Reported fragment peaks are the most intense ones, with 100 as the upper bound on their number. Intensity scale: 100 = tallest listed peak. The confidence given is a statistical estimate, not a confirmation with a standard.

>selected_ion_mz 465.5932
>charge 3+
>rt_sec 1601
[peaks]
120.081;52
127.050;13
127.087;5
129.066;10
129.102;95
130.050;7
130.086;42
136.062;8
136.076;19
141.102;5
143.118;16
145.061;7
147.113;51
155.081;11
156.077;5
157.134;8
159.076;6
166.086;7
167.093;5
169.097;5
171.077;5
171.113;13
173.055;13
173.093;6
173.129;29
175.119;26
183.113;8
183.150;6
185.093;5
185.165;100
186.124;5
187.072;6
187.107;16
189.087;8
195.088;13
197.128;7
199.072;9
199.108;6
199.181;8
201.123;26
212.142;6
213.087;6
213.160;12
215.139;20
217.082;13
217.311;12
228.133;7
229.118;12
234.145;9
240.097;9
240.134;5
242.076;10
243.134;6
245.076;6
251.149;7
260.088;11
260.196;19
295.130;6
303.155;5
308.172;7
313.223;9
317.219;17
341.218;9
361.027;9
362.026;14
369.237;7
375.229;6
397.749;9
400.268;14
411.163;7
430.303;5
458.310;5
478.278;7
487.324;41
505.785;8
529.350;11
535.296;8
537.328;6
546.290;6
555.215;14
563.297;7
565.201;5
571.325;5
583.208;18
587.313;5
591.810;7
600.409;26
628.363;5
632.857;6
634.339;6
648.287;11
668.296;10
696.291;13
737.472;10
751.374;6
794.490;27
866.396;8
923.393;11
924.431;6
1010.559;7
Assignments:
147.113,y1
260.196,y2
317.219,y3
430.303,y4
487.324,y5
600.409,y6
737.472,y7
369.237,y7^2
794.490,y8
397.749,y8^2
1010.559,y10
505.785,y10^2
563.297,y11^2
591.810,y12^2
213.160,b2
129.102,y1-H2O
130.086,y1-NH3
185.165,a2
228.133,int(GLG)
242.076,int(GDS-H2O)
260.088,int(GDS)
308.172,int(GHI)
341.218,int(IGLG)
411.163,int(SEGH)
Proposed sequence: VIGDSEGHIGLGIK, probability 0.99
Mods: none
Elemental formula: C61H103N17O20
Calculated mass: 1393.7565 Da
Error: +0.9 ppm
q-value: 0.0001
Precursor neutral mass: 1393.758 Da
Termini: one end was not made by the enzyme

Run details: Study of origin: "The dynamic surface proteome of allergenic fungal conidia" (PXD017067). Recorded for this sample: organism: Alternaria alternata; material: resting conidia. The proteins had been digested by trypsin. Run on Q Exactive.